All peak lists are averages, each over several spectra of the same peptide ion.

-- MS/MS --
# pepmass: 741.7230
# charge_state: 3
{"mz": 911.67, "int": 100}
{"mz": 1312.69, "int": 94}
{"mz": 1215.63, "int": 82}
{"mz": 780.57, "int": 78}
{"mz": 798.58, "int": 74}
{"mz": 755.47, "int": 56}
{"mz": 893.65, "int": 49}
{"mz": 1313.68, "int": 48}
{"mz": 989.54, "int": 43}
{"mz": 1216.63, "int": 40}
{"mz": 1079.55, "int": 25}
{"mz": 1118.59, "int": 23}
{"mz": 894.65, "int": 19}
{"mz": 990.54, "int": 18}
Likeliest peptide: KGEVALVTIPPEYAFGSTESK, high
Modifications: none | Chemical formula: C101H159N23O33 | Calculated monoisotopic mass: 2222.1471 Da | Intensity explained: 94% | Bond coverage: 6 of 20
Ion assignments: [(911.67, "b9"), (1312.69, "y12"), (1215.63, "y11"), (780.57, "b8-H2O"), (798.58, "b8"), (755.47, "y7"), (893.65, "b9-H2O"), (1313.68, "y12 isotope"), (989.54, "y9"), (1216.63, "y11 isotope"), (1118.59, "y10"), (990.54, "y9 isotope")]

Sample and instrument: Sample: Zea mays. Ions fragmented via HCD. Fragments were measured at unit resolution, so match them within 0.5 m/z.